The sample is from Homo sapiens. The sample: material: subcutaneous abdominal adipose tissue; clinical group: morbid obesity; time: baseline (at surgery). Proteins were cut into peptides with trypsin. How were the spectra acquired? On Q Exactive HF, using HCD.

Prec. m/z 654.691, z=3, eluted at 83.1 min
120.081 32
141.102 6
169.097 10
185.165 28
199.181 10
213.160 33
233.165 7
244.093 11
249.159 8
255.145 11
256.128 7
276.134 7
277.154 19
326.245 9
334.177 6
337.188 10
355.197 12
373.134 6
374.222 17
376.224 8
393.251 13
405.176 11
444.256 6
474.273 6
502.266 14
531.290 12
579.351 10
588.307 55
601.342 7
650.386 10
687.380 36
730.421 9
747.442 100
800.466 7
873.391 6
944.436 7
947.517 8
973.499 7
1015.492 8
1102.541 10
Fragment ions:
F immonium 120.081
internal PA-CO 141.102
internal PA 169.097
a2 185.165
b2 213.160
internal EN 244.093
internal PAS 256.128
internal FQ 276.134
b3 326.245
internal SVF 334.177
internal PASV 355.197
internal EEN 373.134
y7++ 374.222
y3-NH3 376.224
y3 393.251
internal FQE 405.176
internal PASVF 502.266
y5 579.351
y6 650.386
b6 730.421
y7 747.442
b8 973.499
b9 1102.541
Candidates, best first:
#1 VLIFQEENEIPASVFVK [very high, 99%]
Modifications: none | Calculated monoisotopic mass: 1961.0510 Da | Cleavages seen: 9 of 16 | Protein: Caveolae-associated protein 2 (CAVIN2, O95810) | Protein positions: 157-173 | Organism: Homo sapiens | Measured neutral mass: 1961.051 Da | Order not fixed by the main ion series: V1-L2, F4-E6, E7-N8, S13-V14, F15-K17
Likely interfering peptide: LLEMEEQAAFLVGSATPR (3+, m/z 654.67): y4 444.256, y5 531.290, y6 588.307, y7 687.380, y8 800.466, b8 944.436